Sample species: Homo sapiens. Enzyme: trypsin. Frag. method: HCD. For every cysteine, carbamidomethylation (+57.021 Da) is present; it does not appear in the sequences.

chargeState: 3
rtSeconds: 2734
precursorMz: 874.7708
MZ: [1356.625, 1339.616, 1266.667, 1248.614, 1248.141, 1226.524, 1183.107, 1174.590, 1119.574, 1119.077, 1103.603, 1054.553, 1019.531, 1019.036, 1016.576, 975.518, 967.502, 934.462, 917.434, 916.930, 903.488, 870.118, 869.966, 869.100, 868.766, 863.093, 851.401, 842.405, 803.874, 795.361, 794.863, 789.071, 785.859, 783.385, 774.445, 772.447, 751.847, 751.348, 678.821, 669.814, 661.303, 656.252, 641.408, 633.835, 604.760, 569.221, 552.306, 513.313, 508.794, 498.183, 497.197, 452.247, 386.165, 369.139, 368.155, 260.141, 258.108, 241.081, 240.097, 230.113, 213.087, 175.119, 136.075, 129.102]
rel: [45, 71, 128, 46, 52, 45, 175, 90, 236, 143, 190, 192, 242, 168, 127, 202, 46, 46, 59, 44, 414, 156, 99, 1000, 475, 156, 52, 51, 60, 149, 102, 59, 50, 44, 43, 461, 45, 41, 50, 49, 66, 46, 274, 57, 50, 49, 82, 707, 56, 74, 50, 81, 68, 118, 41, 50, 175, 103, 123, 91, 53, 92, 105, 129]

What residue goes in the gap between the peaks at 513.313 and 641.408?
It works out to 128.095, which fits lysine (K) (residue mass 128.095).

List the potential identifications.
  QEQEASPDRTTLYSLMMKPIQR (near certain)

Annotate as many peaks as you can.
parent-NH3+++ (869.10), y4 (513.31), parent-H2O+++ (868.77), y6 (772.45), y7 (903.49), y5 (641.41), y17++ 13C (1019.53), y19++ 13C (1119.57), y16++ (975.52), y18++ (1054.55), y9 (1103.60), b2 (258.11), y20++ (1183.11), y17++ (1019.04), b14-NH3++ (795.36), y19++ (1119.08), y10 (1266.67), y8 (1016.58), b2-H2O (240.10), b3-NH3 (369.14), Imm-Y (136.08), b2-NH3 (241.08), b14-H2O++ (794.86), y1 (175.12), a2 (230.11), y20-NH3++ (1174.59), y9++ (552.31), y7++ (452.25), b4-NH3 (498.18), b12-NH3 (1339.62), b3 (386.17), b14++ (803.87), y20+++ (789.07), b16-H2O++ 13C (917.43), y10++ (633.84), y8++ (508.79), internal PD (213.09), b15-H2O++ (851.40), b4-H2O (497.20), b12++ (678.82), internal MK (260.14), b12-H2O++ (669.81), b5-NH3 (569.22), b6-NH3 (656.25), b11-NH3 (1226.52), b13-NH3++ (751.85), b12 (1356.63), b16-H2O++ (916.93), b13-H2O++ (751.35), b3-H2O (368.16)